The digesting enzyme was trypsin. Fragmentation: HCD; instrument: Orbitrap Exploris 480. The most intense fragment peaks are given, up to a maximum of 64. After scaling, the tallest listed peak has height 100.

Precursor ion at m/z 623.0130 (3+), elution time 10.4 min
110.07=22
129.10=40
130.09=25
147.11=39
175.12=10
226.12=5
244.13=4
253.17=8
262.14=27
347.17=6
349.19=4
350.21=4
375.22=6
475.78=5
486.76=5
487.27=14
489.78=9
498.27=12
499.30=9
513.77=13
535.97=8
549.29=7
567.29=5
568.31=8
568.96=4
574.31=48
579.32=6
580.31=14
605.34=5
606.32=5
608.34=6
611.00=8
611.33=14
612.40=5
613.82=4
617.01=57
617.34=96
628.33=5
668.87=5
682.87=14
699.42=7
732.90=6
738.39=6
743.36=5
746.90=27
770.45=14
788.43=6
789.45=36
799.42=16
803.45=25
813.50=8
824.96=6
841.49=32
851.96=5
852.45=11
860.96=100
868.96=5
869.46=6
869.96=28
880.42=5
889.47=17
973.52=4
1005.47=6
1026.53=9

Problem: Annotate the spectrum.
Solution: b15(2+) at 860.96 | p-17(3+) at 617.34 | p-18(3+) at 617.01 | y1-18 at 129.10 | y1 at 147.11 | b8 at 841.49 | y2 at 262.14 | b13(2+) at 746.90 | b14(2+) at 803.45 | y1-17 at 130.09 | immonium H at 110.07 | y7 at 889.47 | y14(2+) at 799.42 | b7 at 770.45 | b12(2+) at 682.87 | y8(2+) at 513.77 | b15-17(2+) at 852.45 | y8 at 1026.53 | b9(2+) at 489.78 | b4 at 499.30 | b2-17 at 253.17 | a8 at 813.50 | y9(2+) at 549.29 | b6 at 699.42 | b13-17(2+) at 738.39 | y15-17(2+) iso1 at 869.46 | y3 at 375.22 | y6 at 788.43 | y11(2+) at 628.33 | y15-17(2+) at 868.96 | b15-18(2+) at 851.96 | y2-18 at 244.13 | b6(2+) at 350.21

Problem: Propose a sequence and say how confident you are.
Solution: IRTQISAAHTREQLDK, 99%